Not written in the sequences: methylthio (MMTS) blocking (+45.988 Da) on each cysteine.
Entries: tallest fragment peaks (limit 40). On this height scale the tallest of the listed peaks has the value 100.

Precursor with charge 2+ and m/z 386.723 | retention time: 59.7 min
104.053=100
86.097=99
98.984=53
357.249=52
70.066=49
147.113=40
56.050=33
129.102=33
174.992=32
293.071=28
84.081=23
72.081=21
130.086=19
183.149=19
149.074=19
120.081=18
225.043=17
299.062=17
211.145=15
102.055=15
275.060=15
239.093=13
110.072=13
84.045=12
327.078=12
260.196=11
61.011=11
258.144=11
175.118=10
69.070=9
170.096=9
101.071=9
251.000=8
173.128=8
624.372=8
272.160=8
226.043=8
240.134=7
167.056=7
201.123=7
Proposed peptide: MQGVPLK
Est. probability: 0.95
Modifications: none
Calculated monoisotopic mass: 771.4313 Da
Share of listed intensity explained: 57%
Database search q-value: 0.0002
Protein match: DNA-binding protein SATB1 (SATB1, Q01826)
Observed mass: 771.431 Da
Fragment ions: 70.066 [imm(P)] | 72.081 [imm(V)] | 84.045 [imm(Q-17)] | 84.081 [imm(K-17)] | 86.097 [imm(L/I)] | 101.071 [imm(Q)] | 104.053 [imm(M)] | 129.102 [y_1-18] | 130.086 [y_1-17] | 147.113 [y_1] | 183.149 [int PL-28] | 211.145 [int PL] | 260.196 [y_2] | 357.249 [y_3] | 624.372 [y_6-17]

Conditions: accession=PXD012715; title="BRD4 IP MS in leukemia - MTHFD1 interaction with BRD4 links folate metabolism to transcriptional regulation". The sample was prepared from Homo sapiens. Conditions of this sample: strain: MV4-11; material: nuclear extract of leukemia cells; treatment: anti-BRD4 pull-down; extract: BRD4 immunopurification, on-bead digest. Protein digestion was performed with trypsin. Recorded with HCD fragmentation (instrument: Q Exactive).